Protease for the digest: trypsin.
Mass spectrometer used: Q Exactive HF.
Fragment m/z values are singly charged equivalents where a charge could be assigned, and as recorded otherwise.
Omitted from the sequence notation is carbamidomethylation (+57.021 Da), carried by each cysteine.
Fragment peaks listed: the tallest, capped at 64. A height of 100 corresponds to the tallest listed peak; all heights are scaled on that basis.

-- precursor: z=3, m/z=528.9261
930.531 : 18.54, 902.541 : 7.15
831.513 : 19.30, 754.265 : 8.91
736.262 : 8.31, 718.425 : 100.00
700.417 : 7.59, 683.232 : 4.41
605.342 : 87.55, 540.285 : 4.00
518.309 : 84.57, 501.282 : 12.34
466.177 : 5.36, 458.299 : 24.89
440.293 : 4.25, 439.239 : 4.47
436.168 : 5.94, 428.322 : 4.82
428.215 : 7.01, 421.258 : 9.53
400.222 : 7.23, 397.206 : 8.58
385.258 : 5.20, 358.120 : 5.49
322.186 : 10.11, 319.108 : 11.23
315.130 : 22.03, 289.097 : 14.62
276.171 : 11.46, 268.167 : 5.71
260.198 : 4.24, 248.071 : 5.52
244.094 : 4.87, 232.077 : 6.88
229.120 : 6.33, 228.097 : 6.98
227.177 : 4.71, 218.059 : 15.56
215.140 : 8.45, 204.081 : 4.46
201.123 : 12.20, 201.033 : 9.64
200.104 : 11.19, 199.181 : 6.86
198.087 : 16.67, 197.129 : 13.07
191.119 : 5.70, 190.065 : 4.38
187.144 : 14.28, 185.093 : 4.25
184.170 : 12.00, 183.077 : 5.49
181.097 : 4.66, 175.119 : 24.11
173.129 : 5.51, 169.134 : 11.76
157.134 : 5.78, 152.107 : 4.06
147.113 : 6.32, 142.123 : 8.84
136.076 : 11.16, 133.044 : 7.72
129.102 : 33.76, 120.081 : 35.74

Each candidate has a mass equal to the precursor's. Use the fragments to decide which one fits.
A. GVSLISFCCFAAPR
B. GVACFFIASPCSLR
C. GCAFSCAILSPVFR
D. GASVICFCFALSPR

C fits best. Matched b and y ions stand at 1 for A, 1 for B, 13 for C and 1 for D.

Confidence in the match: 0.99
Assignments:
ion	m/z
y1	175.119
y2	322.186
y3	421.258
y4	518.309
y5	605.342
y6	718.425
y7	831.513
y8	902.541
b2	218.059
b3	289.097
b4	436.168
b6	683.232
b7	754.265
y4-NH3	501.282
y6-H2O	700.417
b7-H2O	736.262
a2	190.065
internal PV-CO	169.134
internal LS-CO	173.129
internal SP	185.093
internal PV	197.129
internal IL-CO	199.181
internal LS	201.123
internal CA-CO	204.081
internal IL	227.177
internal CA	232.077
internal SC	248.071
internal SCA	319.108
internal CAFS	466.177
Imm-F	120.081
Imm-C(cam)	133.044